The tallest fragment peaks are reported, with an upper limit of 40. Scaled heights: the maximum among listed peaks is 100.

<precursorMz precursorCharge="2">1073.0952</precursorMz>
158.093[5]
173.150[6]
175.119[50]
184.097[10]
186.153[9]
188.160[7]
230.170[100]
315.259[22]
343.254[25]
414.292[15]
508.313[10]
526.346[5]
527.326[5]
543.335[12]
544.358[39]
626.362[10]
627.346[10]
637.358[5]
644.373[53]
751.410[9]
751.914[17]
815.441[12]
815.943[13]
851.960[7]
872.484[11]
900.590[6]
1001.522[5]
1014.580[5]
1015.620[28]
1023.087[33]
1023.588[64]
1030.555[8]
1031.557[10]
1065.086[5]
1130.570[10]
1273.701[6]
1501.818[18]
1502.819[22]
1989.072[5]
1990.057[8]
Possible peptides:
#1 (tmt)-IAEK(tmt)DEEIDQLK(succ)R: 0.85
Molecular formula: C87[13C]8H159N21[15N]2O32 | Theoretical neutral mass: 2144.1731 Da | Error: +1.3 ppm | Matched intensity: 64% | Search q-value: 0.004 | Measured neutral mass: 2144.176 Da | Stretches of unproven order: I8-D9, L11-K12
Identified fragments: 175.119: y1, 644.373: y4, 872.484: y6, 1001.522: y7, 1130.570: y8, 343.254: b1, 414.292: b2, 543.335: b3, 900.590: b4, 1015.620: b5, 1273.701: b7, 637.358: b7^2, 1501.818: b9, 751.410: b9^2, 815.441: b10^2, 158.093: y1-NH3, 626.362: y4-H2O, 627.346: y4-NH3, 315.259: a1, 230.170: cleaved tag, 815.943: b10^2 isotope, 1502.819: b9 isotope

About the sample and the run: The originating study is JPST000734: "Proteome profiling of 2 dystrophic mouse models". In terms of species, the sample is from Mus musculus. Recorded for this sample: strain: C57BL/6 background; material: tibialis anterior muscle; health: mixed: healthy and Duchenne muscular dystrophy models; time: 16 weeks of age; multiplexed genotypes: wild type, mdx, mdx52 (3 mice each); fraction: IEF fraction 26. Digestion protease: trypsin. Note that the data were acquired on Q Exactive with HCD fragmentation.